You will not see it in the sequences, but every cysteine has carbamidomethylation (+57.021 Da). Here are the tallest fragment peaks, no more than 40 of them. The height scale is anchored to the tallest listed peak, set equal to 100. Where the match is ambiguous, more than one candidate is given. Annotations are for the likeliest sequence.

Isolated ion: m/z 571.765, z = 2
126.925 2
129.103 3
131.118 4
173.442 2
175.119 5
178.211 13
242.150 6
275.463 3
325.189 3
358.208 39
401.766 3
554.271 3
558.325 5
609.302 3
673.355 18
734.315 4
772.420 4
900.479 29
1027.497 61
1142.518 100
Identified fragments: y1 at 175.119, y5 at 609.302, y8 at 1027.497, b6 at 734.315, p at 1142.518
Best hit: DFRDAEYAR
Estimated confidence: probable, 95%
Formula: C49H71N15O17
Matched intensity: 56%
Cleavages seen: 4 of 8
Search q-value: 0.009
Species: Trichoplusia ni
Neutral mass: 1141.515 Da
Residues whose order the peaks leave open: F2-D4, A5-E6, Y7-A8

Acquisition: The study's record names Spodoptera frugiperda and Trichoplusia ni. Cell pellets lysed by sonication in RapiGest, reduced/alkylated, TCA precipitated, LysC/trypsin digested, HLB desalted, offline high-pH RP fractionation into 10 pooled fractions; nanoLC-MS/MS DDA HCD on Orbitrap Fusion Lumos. The sample: strain: High Five; material: cells; extract: tryptic peptides, high pH reversed-phase prefractionated; method: MaxQuant Andromeda peak list, HCD FTMS. Peptides were produced with trypsin as the protease. Fragments with a clear isotope pattern were recalculated as singly charged ions.